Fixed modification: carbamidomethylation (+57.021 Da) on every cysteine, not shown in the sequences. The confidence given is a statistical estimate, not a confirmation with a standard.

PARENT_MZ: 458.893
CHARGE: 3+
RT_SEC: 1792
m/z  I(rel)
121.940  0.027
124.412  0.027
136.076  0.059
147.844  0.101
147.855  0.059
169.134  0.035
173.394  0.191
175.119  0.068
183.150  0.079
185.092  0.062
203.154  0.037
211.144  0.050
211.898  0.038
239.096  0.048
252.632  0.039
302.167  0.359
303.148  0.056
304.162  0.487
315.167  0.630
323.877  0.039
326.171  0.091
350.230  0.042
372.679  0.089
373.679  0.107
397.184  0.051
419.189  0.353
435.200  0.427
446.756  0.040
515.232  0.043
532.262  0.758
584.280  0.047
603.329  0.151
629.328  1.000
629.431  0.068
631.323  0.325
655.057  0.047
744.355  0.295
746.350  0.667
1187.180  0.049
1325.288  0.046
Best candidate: YRN(deam)PVDPLDER
Assignment confidence: confident
Elemental formula: C59H91N17O21; Explained intensity: 69%; Order taken from the database: Y1-N3, P4-V5, P7-L8
Assigned peaks: 136.076 (imm Y), 175.119 (y1), 183.150 (int. PL-CO), 211.144 (int. PL), 303.148 (b2-NH3), 304.162 (y2), 315.167 (y5^2), 326.171 (int. DPL), 372.679 (y6^2), 373.679 (b6^2), 419.189 (y3), 435.200 (b3), 515.232 (b4-NH3), 603.329 (a5), 629.328 (y5), 631.323 (b5), 744.355 (y6), 746.350 (b6)

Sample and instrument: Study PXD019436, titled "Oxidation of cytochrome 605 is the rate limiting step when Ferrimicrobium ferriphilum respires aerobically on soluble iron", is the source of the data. The sample material stems from Ferrimicrobium acidiphilum DSM 19497. Conditions of this sample: run type: fraction series; strain: DSM 19497; material: cells; fraction: basic reverse phase fraction 02. Cleavage enzyme: trypsin. Instrument: Orbitrap Fusion (fragmentation by HCD).